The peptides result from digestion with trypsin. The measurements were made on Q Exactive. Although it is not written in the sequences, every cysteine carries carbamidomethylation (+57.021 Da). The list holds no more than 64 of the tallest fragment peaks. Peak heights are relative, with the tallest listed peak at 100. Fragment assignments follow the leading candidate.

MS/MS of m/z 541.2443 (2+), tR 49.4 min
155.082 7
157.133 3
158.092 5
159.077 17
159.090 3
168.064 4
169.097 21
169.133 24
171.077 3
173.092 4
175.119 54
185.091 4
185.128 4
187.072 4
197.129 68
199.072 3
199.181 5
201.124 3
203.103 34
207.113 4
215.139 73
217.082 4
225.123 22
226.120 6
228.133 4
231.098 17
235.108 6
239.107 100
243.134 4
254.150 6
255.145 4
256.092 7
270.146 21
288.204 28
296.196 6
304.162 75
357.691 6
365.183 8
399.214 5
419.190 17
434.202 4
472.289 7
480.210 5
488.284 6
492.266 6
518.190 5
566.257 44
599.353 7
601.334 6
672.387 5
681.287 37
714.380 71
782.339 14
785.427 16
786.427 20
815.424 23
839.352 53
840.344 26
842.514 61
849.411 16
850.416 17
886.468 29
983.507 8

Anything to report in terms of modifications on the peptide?
The answer is no.

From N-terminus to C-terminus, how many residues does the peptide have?
The peptide is 9 residues long.

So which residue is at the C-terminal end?
Arginine, written R.

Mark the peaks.
y(1) +R 175.119; y(2) +E 304.162; y(3) +D 419.190; y(4) +F 566.257; y(5) +D 681.287; y(6) +T 782.339; y(7) +G 839.352; b(2) +EL 243.134; y(1)-NH3 158.092; b(2)-H2O 225.123; a(2) 215.139

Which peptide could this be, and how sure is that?
1) ELGTDFDER	0.99
Likely also present: VPATPEEALR, 2+, precursor 541.80. Ions: b(2) 197.129; y(2) 288.204; y(4) 488.284; y(6) 714.380; y(7) 815.424; y(8) 886.468